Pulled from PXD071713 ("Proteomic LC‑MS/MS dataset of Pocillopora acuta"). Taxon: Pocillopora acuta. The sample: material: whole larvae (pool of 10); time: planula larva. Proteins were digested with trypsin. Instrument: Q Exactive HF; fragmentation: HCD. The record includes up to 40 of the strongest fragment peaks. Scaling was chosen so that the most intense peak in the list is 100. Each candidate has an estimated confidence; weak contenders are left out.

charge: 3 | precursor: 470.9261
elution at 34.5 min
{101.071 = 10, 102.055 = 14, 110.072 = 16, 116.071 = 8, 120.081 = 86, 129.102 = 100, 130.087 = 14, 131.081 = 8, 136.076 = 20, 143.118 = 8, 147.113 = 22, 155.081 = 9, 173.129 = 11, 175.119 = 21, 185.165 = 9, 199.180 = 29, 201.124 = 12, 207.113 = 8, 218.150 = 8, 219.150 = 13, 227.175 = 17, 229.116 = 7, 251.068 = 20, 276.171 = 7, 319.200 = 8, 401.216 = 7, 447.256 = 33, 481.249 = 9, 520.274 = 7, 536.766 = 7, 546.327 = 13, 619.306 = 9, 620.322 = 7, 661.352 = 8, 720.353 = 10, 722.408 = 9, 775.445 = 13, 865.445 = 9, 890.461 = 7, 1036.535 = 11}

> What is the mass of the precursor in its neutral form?
M = (m/z − 1.00728) × 3 = 1409.756 Da.

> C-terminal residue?
K (lysine).

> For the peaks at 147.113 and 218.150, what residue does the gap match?
Observed 71.037, residue mass 71.037, matched to alanine (A).

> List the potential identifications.
VFKFDLDVGATAK (prob. 99%)

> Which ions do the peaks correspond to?
147.11  y1
218.15  y2
319.20  y3
447.26  y5
546.33  y6
661.35  y7
1036.54  y10
865.45  b7
129.10  y1-H2O
130.09  y1-NH3
201.12  y2-NH3
219.15  a2
120.08  Imm-F